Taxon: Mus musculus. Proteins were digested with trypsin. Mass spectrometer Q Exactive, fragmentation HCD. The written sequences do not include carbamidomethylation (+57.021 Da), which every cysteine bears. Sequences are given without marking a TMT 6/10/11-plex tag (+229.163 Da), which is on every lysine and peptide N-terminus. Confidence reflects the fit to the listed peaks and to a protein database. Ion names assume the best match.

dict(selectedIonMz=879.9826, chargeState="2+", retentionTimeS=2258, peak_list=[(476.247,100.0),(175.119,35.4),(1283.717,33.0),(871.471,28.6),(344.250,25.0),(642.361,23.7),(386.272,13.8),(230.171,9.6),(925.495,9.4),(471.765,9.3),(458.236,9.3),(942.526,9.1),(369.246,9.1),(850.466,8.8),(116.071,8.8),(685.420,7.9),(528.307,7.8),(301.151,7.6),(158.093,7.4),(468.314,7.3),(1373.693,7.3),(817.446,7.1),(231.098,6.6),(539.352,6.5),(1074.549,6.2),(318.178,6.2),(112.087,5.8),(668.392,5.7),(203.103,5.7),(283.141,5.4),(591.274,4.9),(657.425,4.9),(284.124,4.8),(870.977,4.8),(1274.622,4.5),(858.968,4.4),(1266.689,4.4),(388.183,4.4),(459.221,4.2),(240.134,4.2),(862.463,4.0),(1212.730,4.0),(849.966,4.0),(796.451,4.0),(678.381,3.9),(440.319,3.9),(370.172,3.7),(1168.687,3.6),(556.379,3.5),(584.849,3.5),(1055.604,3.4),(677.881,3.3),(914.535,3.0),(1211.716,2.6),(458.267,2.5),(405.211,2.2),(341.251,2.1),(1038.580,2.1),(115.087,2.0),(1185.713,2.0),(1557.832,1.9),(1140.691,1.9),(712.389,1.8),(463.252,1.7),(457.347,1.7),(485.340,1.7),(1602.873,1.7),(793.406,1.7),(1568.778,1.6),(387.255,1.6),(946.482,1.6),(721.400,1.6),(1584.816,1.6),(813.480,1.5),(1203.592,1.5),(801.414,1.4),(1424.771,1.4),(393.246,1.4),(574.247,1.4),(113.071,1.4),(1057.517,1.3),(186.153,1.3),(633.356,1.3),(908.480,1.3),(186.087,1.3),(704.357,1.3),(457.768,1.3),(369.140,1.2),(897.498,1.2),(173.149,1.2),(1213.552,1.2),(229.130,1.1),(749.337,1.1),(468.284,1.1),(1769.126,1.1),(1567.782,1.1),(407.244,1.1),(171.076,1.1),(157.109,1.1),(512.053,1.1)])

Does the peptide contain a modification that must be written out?
Yes, it has methylation on E12.

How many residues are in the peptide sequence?
The peptide is 13 residues long.

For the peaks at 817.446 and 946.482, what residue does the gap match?
The observed gap, 129.036, agrees with the residue mass of glutamate (E), 129.043.

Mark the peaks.
175.119 = y1 +R, 318.178 = y2 +E(+14.02), 405.211 = y3 +S, 476.247 = y4 +A, 591.274 = y5 +D, 704.357 = y6 +L, 817.446 = y7 +L, 946.482 = y8 +E, 1074.549 = y9 +Q, 1203.592 = y10 +E, 1274.622 = y11 +A, 1373.693 = y12 +V, 386.272 = b1 +R, 485.340 = b2 +V, 556.379 = b3 +A, 685.420 = b4 +E, 813.480 = b5 +Q, 942.526 = b6 +E, 471.765 = b6++, 1055.604 = b7 +L, 528.307 = b7++, 1168.687 = b8 +L, 584.849 = b8++, 1283.717 = b9 +D, 642.361 = b9++, 677.881 = b10++ +A, 721.400 = b11++ +S, 157.109 = y1-H2O, 158.093 = y1-NH3, 301.151 = y2-NH3, 388.183 = y3-NH3, 458.236 = y4-H2O, 459.221 = y4-NH3, 574.247 = y5-NH3, 1057.517 = y9-NH3, 468.314 = b2-NH3, 539.352 = b3-NH3, 668.392 = b4-NH3, 796.451 = b5-NH3, 925.495 = b6-NH3, 463.252 = b6-NH3++, 1038.580 = b7-NH3, 1266.689 = b9-NH3, 633.356 = b9-H2O++, 1424.771 = b11-NH3, 712.389 = b11-H2O++, 457.347 = a2, 657.425 = a4, 1140.691 = a8, 870.977 = precursor-H2O++, 871.471 = precursor-NH3++, 203.103 = internal SE(+14.02)-CO, 231.098 = internal SE(+14.02), 112.087 = Imm-R-NH3, 230.171 = tag ion, 678.381 = b10++ isotope

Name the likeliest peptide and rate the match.
RVAEQELLDASE(+14.02)R 90%

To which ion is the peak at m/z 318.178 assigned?
The m/z 318.178 peak is y2, meaning the last 2 residues (ER), charge 1+.